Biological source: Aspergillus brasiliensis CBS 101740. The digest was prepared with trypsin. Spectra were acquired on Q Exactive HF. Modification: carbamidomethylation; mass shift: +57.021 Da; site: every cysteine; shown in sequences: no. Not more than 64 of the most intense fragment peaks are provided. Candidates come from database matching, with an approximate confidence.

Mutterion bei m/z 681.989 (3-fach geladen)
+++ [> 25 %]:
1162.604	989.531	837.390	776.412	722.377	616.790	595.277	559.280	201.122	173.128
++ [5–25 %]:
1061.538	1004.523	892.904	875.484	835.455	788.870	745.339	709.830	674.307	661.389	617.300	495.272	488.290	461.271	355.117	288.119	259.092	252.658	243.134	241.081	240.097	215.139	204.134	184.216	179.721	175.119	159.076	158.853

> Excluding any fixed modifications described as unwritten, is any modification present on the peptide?
No, none.

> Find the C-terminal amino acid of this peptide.
Arginine [R].

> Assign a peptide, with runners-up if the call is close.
{"LEQPSAADDSVGMWERPR": "99%"}

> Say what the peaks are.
{"175.119": "y1", "559.280": "y9++", "616.790": "y10++", "674.307": "y11++", "709.830": "y12++", "745.339": "y13++", "788.870": "y14++", "837.390": "y15++", "243.134": "b2", "892.904": "y16-NH3++", "215.139": "a2"}